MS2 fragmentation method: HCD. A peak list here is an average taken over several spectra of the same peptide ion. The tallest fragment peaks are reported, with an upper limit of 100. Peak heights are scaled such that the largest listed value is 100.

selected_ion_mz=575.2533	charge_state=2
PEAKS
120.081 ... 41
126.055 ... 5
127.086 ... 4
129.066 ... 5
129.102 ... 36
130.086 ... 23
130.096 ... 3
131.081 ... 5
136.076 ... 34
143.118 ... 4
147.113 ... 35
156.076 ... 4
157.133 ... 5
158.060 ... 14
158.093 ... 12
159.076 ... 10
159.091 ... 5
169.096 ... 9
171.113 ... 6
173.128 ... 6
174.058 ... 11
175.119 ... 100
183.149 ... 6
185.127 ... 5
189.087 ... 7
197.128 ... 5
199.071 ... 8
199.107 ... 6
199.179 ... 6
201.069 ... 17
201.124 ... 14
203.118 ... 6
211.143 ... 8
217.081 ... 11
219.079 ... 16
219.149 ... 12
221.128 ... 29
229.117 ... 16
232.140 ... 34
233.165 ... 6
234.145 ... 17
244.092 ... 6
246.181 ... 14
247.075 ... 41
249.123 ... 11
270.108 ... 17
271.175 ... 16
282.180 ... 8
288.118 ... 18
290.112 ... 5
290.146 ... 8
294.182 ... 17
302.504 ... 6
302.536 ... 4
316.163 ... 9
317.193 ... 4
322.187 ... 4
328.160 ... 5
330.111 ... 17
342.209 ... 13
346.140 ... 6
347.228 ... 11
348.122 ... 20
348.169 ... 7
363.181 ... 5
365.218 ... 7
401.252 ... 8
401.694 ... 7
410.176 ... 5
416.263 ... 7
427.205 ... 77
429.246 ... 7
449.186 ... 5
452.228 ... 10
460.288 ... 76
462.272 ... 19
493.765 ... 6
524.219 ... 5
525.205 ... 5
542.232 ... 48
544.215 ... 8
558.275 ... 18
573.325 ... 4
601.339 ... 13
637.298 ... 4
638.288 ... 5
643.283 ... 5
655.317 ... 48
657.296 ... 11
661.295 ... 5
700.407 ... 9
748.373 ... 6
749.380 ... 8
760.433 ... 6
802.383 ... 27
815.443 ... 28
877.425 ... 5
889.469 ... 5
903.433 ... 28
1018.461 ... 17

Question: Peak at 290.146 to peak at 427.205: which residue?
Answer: It works out to 137.059, which fits histidine (H) (residue mass 137.059).

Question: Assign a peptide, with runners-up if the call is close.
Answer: MDTFIDHDR
How sure: 99%

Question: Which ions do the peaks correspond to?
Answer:
120.081 imm(F)
158.093 y1-NH3
175.119 y1
219.079 a2
247.075 b2
290.146 y2
328.160 y5++
330.111 b3-H2O
348.122 b3
401.694 y6++
410.176 y3-NH3
427.205 y3
524.219 y4-H2O
525.205 y4-NH3
542.232 y4
638.288 y5-NH3
655.317 y5
802.383 y6
903.433 y7
1018.461 y8

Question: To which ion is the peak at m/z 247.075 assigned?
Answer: m/z 247.075 corresponds to b2, i.e. the first 2 residues (MD), charge 1+.

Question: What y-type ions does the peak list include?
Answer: y1, y2, y3, y4, y5, y6, y7 and y8.

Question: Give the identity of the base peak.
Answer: The peak at m/z 175.119 is the ion y1, which here means the last residue (R), charge 1+.